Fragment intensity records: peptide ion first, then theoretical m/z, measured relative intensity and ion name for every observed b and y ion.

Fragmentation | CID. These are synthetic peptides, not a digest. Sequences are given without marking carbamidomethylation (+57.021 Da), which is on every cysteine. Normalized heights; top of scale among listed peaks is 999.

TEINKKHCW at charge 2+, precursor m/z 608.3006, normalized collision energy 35
> 205.097 20 <y1>
> 231.098 410 <b2>
> 315.644 50 <y4²⁺>
> 344.182 60 <b3>
> 357.711 10 <b6²⁺>
> 365.128 529 <y2>
> 379.692 110 <y5²⁺>
> 426.240 50 <b7²⁺>
> 436.713 130 <y6²⁺>
> 458.225 70 <b4>
> 493.255 999 <y7²⁺>
> 502.187 719 <y3>
> 506.256 779 <b8²⁺>
> 557.777 90 <y8²⁺>
> 586.320 220 <b5>
> 630.282 220 <y4>
> 714.414 400 <b6>
> 758.377 210 <y5>
> 851.473 40 <b7>
> 872.420 420 <y6>
> 985.504 230 <y7>
> 1011.504 10 <b8>

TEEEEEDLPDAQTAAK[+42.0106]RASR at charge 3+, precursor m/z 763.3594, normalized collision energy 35
> 231.098 50 <b2>
> 360.140 50 <b3>
> 489.183 50 <b4>
> 551.310 120 <y10²⁺>
> 608.823 10 <y11²⁺>
> 618.225 60 <b5>
> 657.350 999 <y12²⁺>
> 713.892 410 <y13²⁺>
> 730.432 10 <y6>
> 747.268 70 <b6>
> 771.405 230 <y14²⁺>
> 835.926 549 <y15²⁺>
> 862.295 60 <b7>
> 900.395 490 <b16²⁺>
> 902.517 10 <y8>
> 964.969 450 <y17²⁺>
> 975.379 120 <b8>
> 1013.964 20 <b18²⁺>
> 1029.490 989 <y18²⁺>
> 1030.575 180 <y9>

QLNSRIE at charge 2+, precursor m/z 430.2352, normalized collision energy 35
> 148.060 592 <y1>
> 242.150 296 <b2>
> 261.145 481 <y2>
> 300.167 37 <b5²⁺>
> 309.664 481 <y5²⁺>
> 356.193 222 <b3>
> 366.206 148 <y6²⁺>
> 417.246 481 <y3>
> 504.278 629 <y4>
> 599.326 74 <b5>
> 618.321 999 <y5>
> 712.410 148 <b6>
> 731.405 74 <y6>